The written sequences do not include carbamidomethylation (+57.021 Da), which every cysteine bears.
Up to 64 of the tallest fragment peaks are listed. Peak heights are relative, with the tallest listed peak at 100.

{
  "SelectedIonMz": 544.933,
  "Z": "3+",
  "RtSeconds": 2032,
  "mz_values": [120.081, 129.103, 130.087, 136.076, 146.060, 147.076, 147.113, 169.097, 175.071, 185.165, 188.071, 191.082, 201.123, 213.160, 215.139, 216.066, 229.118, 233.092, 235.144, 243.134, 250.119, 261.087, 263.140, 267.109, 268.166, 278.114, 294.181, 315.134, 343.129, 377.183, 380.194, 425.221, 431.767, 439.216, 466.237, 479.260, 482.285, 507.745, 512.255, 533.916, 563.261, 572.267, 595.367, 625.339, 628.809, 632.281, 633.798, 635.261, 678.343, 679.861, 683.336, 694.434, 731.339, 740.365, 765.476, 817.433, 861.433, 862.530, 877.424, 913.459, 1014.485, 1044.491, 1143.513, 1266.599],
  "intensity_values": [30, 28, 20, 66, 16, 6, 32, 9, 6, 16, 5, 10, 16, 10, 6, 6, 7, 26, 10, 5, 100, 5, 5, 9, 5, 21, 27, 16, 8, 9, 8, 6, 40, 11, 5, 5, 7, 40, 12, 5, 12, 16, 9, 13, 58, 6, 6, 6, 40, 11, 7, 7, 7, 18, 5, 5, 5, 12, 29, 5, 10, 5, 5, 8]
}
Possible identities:
#1 NYVLEHHDISMFK | 99%
Modifications: none
Elemental formula: C74H109N19O21S
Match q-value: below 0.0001
Precursor neutral mass: 1631.777 Da
Interpreted peaks:
120.08 → imm F
129.10 → y1-H2O
130.09 → y1-NH3
136.08 → imm Y
147.11 → y1
185.17 → int VL-CO
201.12 → int IS
213.16 → int VL
215.14 → int LE-CO
235.14 → int YV-CO
243.13 → int LE
250.12 → a2
261.09 → b2-NH3
263.14 → int YV
267.11 → int EH
278.11 → b2
294.18 → y2
377.18 → b3
380.19 → int LEH
425.22 → y3
439.22 → y7^2+
479.26 → int VLEH
507.75 → y8^2+
512.26 → y4
563.26 → y9-H2O^2+
572.27 → y9^2+
625.34 → y5
628.81 → y10^2+
678.34 → y11^2+
740.37 → y6
877.42 → y7
1014.49 → y8
Apparently also in the isolation window: DIPAVIIHGR, 2+, precursor 545.82. Ions: b2 229.12, y4 482.29, y5 595.37, y6 694.43, y7 765.48, y8 862.53

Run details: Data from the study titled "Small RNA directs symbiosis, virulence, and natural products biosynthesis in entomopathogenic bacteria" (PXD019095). Taxon: Photorhabdus laumondii. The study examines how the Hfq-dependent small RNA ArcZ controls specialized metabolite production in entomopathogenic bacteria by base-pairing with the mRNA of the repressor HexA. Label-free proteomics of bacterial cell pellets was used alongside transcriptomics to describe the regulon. The digesting enzyme was trypsin. Acquisition was done on Q Exactive.